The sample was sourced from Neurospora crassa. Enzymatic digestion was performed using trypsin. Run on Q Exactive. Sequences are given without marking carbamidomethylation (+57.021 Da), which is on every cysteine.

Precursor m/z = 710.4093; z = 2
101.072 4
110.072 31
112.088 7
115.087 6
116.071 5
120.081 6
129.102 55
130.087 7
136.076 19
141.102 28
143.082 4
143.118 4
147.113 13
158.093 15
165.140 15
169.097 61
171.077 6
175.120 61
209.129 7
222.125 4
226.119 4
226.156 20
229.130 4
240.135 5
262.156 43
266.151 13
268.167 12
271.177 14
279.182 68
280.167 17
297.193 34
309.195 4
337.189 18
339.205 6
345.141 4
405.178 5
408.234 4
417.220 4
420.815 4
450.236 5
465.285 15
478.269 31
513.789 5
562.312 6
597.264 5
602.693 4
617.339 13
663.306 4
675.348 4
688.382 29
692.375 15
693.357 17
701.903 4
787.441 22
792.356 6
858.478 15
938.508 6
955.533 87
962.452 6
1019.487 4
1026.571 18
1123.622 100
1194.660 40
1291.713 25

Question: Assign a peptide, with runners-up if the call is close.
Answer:
  KPAPAPAVASLQNR (confident)

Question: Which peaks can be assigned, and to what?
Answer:
  101.072 imm. Q
  112.088 imm. R-NH3
  141.102 internal PA-CO
  158.093 y1-NH3
  169.097 internal PA
  175.120 y1
  209.129 b2-NH3
  226.156 b2
  240.135 internal APA
  266.151 internal PAP
  268.167 internal PAV
  279.182 b3-H2O
  280.167 b3-NH3
  297.193 b3
  337.189 internal PAPA
  339.205 internal APAV
  417.220 y3
  465.285 b5
  478.269 y9++
  513.789 y10++
  562.312 y11++
  617.339 y5
  688.382 y6
  701.903 precursor-NH3++
  787.441 y7
  858.478 y8
  938.508 y9-NH3
  955.533 y9
  1026.571 y10
  1123.622 y11
  1194.660 y12
  1291.713 y13

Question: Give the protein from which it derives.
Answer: Myosin-1 (myo-1, Q7SDM3), residues 1171 to 1184.